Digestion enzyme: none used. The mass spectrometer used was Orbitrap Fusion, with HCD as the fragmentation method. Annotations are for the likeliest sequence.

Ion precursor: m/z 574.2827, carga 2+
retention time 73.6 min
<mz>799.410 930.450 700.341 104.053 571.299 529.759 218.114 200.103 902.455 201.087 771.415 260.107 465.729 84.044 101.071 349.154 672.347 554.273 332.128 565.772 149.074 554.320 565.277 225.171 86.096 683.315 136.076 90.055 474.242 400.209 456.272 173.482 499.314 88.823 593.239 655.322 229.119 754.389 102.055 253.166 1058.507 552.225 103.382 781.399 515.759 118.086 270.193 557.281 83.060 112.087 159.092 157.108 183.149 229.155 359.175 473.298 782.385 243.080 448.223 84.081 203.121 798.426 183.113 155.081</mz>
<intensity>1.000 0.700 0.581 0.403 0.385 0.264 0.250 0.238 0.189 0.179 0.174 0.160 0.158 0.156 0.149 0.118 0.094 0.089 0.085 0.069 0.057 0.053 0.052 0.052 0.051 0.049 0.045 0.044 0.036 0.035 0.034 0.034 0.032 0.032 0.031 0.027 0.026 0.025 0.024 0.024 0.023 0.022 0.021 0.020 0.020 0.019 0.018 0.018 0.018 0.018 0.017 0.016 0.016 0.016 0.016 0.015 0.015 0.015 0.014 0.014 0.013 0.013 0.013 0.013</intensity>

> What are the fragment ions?
b6 = 799.410, b7 = 930.450, b5 = 700.341, Imm-M = 104.053, b4 = 571.299, b8^2 = 529.759, y2 = 218.114, y2-18 = 200.103, a7 = 902.455, y2-17 = 201.087, a6 = 771.415, int. MQ = 260.107, b7^2 = 465.729, Imm-E-18 = 84.044, Imm-Q = 101.071, y3 = 349.154, a5 = 672.347, b4-17 = 554.273, y3-17 = 332.128, prec-17^2 = 565.772, prec-18^2 = 565.277, Imm-L/I = 86.096, b5-17 = 683.315, y1 = 90.055, b6^2 = 400.209, b3 = 456.272, int. EV = 229.119, Imm-E = 102.055, b2-17 = 253.166, b8 = 1058.507, b6-18 = 781.399, b2 = 270.193, Imm-R-17 = 112.087, Imm-W = 159.092, int. VMQ = 359.175, b6-17 = 782.385, y4 = 448.223

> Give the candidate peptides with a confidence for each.
- RLWDEVMQA, very high